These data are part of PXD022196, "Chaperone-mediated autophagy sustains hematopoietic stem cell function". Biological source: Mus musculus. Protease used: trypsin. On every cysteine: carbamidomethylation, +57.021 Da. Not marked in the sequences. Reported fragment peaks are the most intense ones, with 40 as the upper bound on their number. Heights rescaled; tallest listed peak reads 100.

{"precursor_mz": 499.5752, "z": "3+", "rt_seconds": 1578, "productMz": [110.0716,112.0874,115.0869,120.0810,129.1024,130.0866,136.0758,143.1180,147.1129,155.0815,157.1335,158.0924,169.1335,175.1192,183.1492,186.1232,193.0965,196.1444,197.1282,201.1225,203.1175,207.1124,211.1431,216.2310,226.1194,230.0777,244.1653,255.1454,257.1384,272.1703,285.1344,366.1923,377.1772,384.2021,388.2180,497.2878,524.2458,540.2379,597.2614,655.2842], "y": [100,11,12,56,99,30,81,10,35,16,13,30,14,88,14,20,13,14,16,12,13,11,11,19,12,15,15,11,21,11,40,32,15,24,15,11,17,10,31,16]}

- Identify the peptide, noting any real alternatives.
  HFVISNTTGYSDR (99%)

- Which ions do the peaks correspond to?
  110.0716 immonium H; 175.1192 y1; 136.0758 immonium Y; 120.0810 immonium F; 285.1344 b2; 366.1923 b3-H2O; 597.2614 y5; 158.0924 y1-NH3; 384.2021 b3; 257.1384 a2; 377.1772 y3; 201.1225 internal IS; 112.0874 immonium R-NH3; 497.2878 b4; 540.2379 y4

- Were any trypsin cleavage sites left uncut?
  It has none.

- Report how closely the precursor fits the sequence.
  Calc. m/z 499.5758, error -1.2 ppm.